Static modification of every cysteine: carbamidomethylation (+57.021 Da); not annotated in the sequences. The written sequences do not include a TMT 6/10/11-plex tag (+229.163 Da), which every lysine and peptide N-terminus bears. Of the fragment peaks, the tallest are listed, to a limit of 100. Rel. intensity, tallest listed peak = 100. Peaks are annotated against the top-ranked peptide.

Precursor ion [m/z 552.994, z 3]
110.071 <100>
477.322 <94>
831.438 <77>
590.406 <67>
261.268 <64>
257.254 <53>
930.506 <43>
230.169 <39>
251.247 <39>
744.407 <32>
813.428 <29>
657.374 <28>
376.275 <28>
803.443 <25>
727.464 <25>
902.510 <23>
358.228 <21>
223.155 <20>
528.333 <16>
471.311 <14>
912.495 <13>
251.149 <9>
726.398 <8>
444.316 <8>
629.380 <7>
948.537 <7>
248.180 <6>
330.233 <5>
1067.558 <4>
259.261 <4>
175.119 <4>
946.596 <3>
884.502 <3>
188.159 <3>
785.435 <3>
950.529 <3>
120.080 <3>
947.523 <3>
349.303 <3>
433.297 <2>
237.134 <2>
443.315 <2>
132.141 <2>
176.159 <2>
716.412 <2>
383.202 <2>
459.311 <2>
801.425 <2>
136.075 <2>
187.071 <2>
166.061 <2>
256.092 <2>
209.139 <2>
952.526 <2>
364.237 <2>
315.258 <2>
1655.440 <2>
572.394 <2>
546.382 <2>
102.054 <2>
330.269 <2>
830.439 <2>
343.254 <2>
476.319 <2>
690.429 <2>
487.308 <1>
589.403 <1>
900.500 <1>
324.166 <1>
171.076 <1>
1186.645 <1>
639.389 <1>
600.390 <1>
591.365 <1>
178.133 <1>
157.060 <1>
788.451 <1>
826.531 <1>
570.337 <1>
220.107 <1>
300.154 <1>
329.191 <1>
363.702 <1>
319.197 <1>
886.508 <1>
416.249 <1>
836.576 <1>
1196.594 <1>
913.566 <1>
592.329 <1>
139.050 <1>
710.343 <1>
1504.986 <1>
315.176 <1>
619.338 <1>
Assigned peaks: y1 +K (376.275), y2 +T (477.322), y3 +I (590.406), y4 +H (727.464), y4^2 (364.237), y5 +V (826.531), y6 +S (913.566), b1 +Q (358.228), b2 +I (471.311), b3 +G (528.333), b4 +E (657.374), b5 +S (744.407), b6 +S (831.438), b7 +V (930.506), b8 +H (1067.558), y2-H2O (459.311), y3-H2O (572.394), b5-H2O (726.398), b6-H2O (813.428), b7-H2O (912.495), a1 (330.233), a2 (443.315), a4 (629.380), a5 (716.412), a6 (803.443), a7 (902.510), int GE (187.071), int VH-CO (209.139), int HI-CO (223.155), int VH (237.134), int HI (251.149), int IGE (300.154), int SVH (324.166), Imm-E (102.054), Imm-H (110.071), intact tag (230.169)
Candidate: QIGESSVHITK (prob. 0.99)
Mods: only the fixed ones
Monoisotopic mass: 1655.9612 Da
Share of listed intensity explained: 73%
Bonds covered: 10 of 10
Protein match: Thyroglobulin type-1 domain-containing protein (MGAL_10B089008, A0A8B6C4T2)
Residues: 272-282
Observed mass: 1655.960 Da

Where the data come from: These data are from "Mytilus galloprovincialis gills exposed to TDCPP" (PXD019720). Sample from Mytilus galloprovincialis. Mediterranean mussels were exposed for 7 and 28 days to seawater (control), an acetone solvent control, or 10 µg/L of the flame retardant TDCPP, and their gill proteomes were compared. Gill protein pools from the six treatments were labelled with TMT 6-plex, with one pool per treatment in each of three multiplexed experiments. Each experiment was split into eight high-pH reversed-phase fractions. Sample details: run type: fraction series; material: gills; mixed conditions: control, solvent control (acetone) and TDCPP 10 µg/L at 7 and 28 days; extract: high pH reversed-phase peptide fraction; fraction: fraction 7. The protease here was trypsin. The instrument was LTQ Orbitrap Elite.